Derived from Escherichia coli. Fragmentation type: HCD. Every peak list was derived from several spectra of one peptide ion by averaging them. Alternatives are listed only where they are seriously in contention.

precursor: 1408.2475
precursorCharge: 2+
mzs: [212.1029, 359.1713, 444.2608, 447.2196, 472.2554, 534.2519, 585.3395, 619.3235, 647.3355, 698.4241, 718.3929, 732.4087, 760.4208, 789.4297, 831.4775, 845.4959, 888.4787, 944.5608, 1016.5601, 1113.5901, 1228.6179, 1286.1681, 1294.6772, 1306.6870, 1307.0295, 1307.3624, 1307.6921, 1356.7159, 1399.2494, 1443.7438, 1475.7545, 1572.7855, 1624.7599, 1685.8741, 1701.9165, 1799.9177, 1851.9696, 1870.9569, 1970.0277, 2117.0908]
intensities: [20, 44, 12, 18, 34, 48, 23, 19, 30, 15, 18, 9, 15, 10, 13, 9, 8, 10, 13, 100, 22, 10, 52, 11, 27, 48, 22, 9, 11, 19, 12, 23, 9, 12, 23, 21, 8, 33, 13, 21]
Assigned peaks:
* 447.22 = y_4
* 534.25 = y_5 +S
* 647.34 = y_6 +I
* 760.42 = y_7 +I
* 888.48 = y_8 +Q
* 1113.59 = y_10 +PQ
* 1228.62 = y_11 +D
* 1356.72 = y_12 +K
* 1443.74 = y_13 +S
* 1572.79 = y_14 +E
* 1685.87 = y_15 +I
* 585.34 = b_5
* 698.42 = b_6 +I
* 845.50 = b_7 +F
* 944.56 = b_8 +V
* 1286.17 = y_23-H2O 2+
* 1399.25 = precursor-H2O 2+
* 212.10 = internal-PN
* 359.17 = internal-PNF
* 472.26 = internal-LPNF
* 619.32 = internal-PNFIF
* 718.39 = internal-PNFIFV
Peptide call: LLPNFIFVAN(deam)IESKDPQQIISGNEK
ID confidence: 0.95
Calculated monoisotopic mass: 2814.4804 Da | Explained intensity: 59% | Residues whose order the peaks leave open: L1-F5, A9-N10, P16-Q17, G22-K25